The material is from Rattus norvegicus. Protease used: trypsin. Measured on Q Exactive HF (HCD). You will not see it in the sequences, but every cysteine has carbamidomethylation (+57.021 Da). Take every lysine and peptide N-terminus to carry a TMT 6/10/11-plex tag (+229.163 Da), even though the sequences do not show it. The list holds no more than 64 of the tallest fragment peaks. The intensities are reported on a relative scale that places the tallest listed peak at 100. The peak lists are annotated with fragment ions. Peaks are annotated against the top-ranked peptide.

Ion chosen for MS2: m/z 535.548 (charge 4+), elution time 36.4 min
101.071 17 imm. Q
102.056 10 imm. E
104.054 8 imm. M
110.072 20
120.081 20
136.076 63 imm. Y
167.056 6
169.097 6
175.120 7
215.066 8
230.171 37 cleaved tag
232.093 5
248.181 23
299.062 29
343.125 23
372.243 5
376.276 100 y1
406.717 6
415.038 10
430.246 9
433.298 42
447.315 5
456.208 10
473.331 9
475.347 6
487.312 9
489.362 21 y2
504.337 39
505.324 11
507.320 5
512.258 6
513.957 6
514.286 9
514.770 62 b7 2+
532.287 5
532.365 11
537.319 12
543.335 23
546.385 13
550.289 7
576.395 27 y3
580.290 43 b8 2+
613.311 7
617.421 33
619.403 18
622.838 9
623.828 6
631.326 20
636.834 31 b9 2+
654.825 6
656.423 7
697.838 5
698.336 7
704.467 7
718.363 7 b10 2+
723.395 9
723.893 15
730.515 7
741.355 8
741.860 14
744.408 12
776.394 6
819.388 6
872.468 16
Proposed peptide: RNVEGQDMLYQSLK
Chance of being right: 0.99
Other contenders: none in contention
Molecular formula: C87[13C]8H157N23[15N]2O28S | Matched intensity: 41% | Bond coverage: 7 of 13 | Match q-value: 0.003 | Protein: AP-2 complex subunit beta (Ap2b1, P62944) | Protein positions: 879-892 | Precursor neutral mass: 2138.163 Da | Order not shown by the fragments: R1-D7
Further peaks fit a co-eluting peptide: NGETLQISVGK, 3+, precursor 535.32. Ions: y2 433.298, y3 532.365, b4 631.326, b5 744.408, b6 872.468